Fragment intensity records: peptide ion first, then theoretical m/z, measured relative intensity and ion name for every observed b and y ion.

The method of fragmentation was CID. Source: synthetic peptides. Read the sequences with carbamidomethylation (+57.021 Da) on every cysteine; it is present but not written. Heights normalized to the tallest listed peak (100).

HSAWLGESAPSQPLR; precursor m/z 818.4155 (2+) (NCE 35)
296.1353,6 (b3)
385.2558,19 (y3)
482.2146,16 (b4)
513.3143,3 (y4)
518.7460,3 (b10 2+)
577.8118,13 (y11 2+)
595.2987,33 (b5)
600.3464,4 (y5)
652.3202,9 (b6)
670.8515,2 (y12 2+)
697.3992,86 (y6)
706.3701,2 (y13 2+)
749.8860,2 (y14 2+)
768.4363,25 (y7)
781.3628,23 (b7)
855.4683,43 (y8)
868.3948,13 (b8)
939.4319,35 (b9)
984.5109,17 (y9)
1036.4846,2 (b10)
1041.5323,100 (y10)
1123.5167,2 (b11)
1154.6165,43 (y11)
1251.5753,15 (b12)
1340.6957,26 (y12)
1411.7328,35 (y13)
1461.7122,8 (b14)
1498.7649,8 (y14)

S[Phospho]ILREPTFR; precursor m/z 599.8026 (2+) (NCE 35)
175.1190,3 (y1)
322.1874,2 (y2)
403.2194,22 (y6 2+)
459.7614,80 (y7 2+)
516.3035,100 (y8 2+)
520.2878,42 (y4)
550.2749,52 (b4)
649.3304,19 (y5)
679.3174,23 (b5)
1024.4863,3 (b8)

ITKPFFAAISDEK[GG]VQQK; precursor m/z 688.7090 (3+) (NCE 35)
215.1390,2 (b2)
275.1714,6 (y2)
343.2340,8 (b3)
367.7154,2 (b6 2+)
372.7218,8 (y5 2+)
403.2299,18 (y3)
437.2431,7 (y6 2+)
438.7525,10 (b8 2+)
440.2867,3 (b4)
494.7565,10 (y7 2+)
495.2946,6 (b9 2+)
502.2984,30 (y4)
538.8106,30 (b10 2+)
587.3552,5 (b5)
594.8146,13 (y9 2+)
596.3240,5 (b11 2+)
630.3331,9 (y10 2+)
660.8453,11 (b12 2+)
665.8517,8 (y11 2+)
734.4236,8 (b6)
739.3859,7 (y12 2+)
744.4363,17 (y5)
781.9143,12 (b13 2+)
805.4607,14 (b7)
812.9201,4 (y13 2+)
831.4485,39 (b14 2+)
861.4465,100 (y14 2+)
873.4789,13 (y6)
876.4978,33 (b8)
895.4778,14 (b15 2+)
925.4940,23 (y15 2+)
959.5071,18 (b16 2+)
976.0178,8 (y16 2+)
988.5058,18 (y7)
989.5818,30 (b9)
1075.5378,40 (y8)
1076.6139,23 (b10)
1188.6219,5 (y9)
1191.6409,5 (b11)
1259.6591,2 (y10)
1320.6835,6 (b12)

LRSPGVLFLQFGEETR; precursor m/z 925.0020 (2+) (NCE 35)
270.1924,7 (b2)
276.1666,29 (y2)
357.2245,14 (b3)
405.2092,14 (y3)
435.7634,3 (b8 2+)
454.2773,1 (b4)
492.3055,1 (b9 2+)
511.2987,5 (b5)
534.2518,7 (y4)
556.3348,7 (b10 2+)
563.7800,1 (y9 2+)
591.2733,18 (y5)
610.3671,16 (b6)
620.3220,3 (y10 2+)
629.8690,4 (b11 2+)
658.3797,3 (b12 2+)
669.8563,1 (y11 2+)
698.3670,3 (y12 2+)
722.9010,7 (b13 2+)
723.4512,30 (b7)
738.3417,36 (y6)
746.8934,20 (y13 2+)
787.4223,5 (b14 2+)
790.4094,9 (y14 2+)
837.9461,7 (b15 2+)
866.4003,29 (y7)
868.4600,18 (y15 2+)
870.5196,30 (b8)
979.4843,42 (y8)
983.6036,29 (b9)
1111.6622,34 (b10)
1126.5527,53 (y9)
1239.6368,63 (y10)
1258.7307,21 (b11)
1315.7521,12 (b12)
1338.7052,8 (y11)
1395.7267,11 (y12)
1444.7947,43 (b13)
1492.7794,79 (y13)
1573.8373,100 (b14)
1579.8115,72 (y14)
1674.8850,14 (b15)

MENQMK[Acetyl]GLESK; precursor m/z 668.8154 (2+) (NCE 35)
234.1448,17 (y2)
261.0904,16 (b2)
352.2029,7 (y6 2+)
363.1874,21 (y3)
375.1333,7 (b3)
476.2715,9 (y4)
481.7524,3 (y8 2+)
487.7253,2 (b8 2+)
503.1919,19 (b4)
533.2930,100 (y5)
538.7739,68 (y9 2+)
595.7626,2 (b10 2+)
603.2952,9 (y10 2+)
634.2324,29 (b5)
703.3985,57 (y6)
804.3379,36 (b6)
834.4390,58 (y7)
861.3593,3 (b7)
962.4976,17 (y8)
974.4434,27 (b8)
1076.5405,67 (y9)
1103.4860,26 (b9)
1190.5181,8 (b10)
1205.5830,3 (y10)

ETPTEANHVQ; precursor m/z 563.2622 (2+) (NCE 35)
231.0975,4 (b2)
246.1448,1 (y2)
328.1503,3 (b3)
383.2037,5 (y3)
448.2170,100 (y8 2+)
497.2467,11 (y4)
498.7409,7 (y9 2+)
568.2838,4 (y5)
629.2777,1 (b6)
697.3264,9 (y6)
743.3206,2 (b7)
895.4268,10 (y8)
979.4479,1 (b9)

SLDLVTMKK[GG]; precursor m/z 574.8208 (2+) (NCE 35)
201.1234,11 (b2)
261.1557,5 (y1)
316.1503,30 (b3)
360.7073,2 (y5 2+)
389.2507,14 (y2)
417.2493,5 (y6 2+)
429.2344,22 (b4)
444.7466,4 (b8 2+)
474.7628,23 (y7 2+)
520.2912,26 (y3)
528.3028,27 (b5)
531.3048,7 (y8 2+)
621.3389,100 (y4)
629.3505,8 (b6)
720.4073,46 (y5)
760.3909,6 (b7)
833.4913,12 (y6)
888.4859,8 (b8)
948.5182,30 (y7)

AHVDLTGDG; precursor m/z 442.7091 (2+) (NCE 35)
191.0663,9 (y2)
209.1033,1 (b2)
248.0877,11 (y3)
308.1717,2 (b3)
319.1689,9 (b6 2+)
347.6796,2 (b7 2+)
349.1354,12 (y4)
405.1931,100 (b8 2+)
423.1987,2 (b4)
462.2195,1 (y5)
536.2827,22 (b5)
637.3304,40 (b6)
676.3148,3 (y7)
694.3519,16 (b7)
809.3788,3 (b8)

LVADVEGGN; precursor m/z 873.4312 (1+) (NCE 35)
376.1463,12 (y4)
399.2238,11 (b4)
475.2147,8 (y5)
498.2922,35 (b5)
590.2416,19 (y6)
627.3348,66 (b6)
661.2787,58 (y7)
684.3563,25 (b7)
741.3777,100 (b8)
760.3472,17 (y8)

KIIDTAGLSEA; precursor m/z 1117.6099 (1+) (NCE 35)
355.2704,5 (b3)
470.2973,18 (b4)
476.2351,1 (y5)
571.3450,17 (b5)
642.3821,21 (b6)
648.3199,12 (y7)
699.4036,16 (b7)
763.3469,3 (y8)
812.4876,98 (b8)
876.4309,6 (y9)
899.5197,60 (b9)
989.5150,2 (y10)
1028.5623,100 (b10)

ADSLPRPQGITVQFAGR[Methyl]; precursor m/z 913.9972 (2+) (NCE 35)
720.9072,3 (y13 2+)
777.4492,1 (y14 2+)
792.4363,1 (y7)
820.9652,100 (y15 2+)
905.5203,5 (y8)
962.5418,1 (y9)
1187.6531,4 (y11)
1638.8599,1 (b16)

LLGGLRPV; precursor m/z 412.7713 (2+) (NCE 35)
215.1390,3 (y2)
227.1754,35 (b2)
284.1969,3 (b3)
341.2183,2 (b4)
354.2318,1 (b7 2+)
356.2292,4 (y7 2+)
371.2401,6 (y3)
454.3024,4 (b5)
484.3242,3 (y4)
541.3456,3 (y5)
598.3671,100 (y6)
610.4035,4 (b6)
711.4512,3 (y7)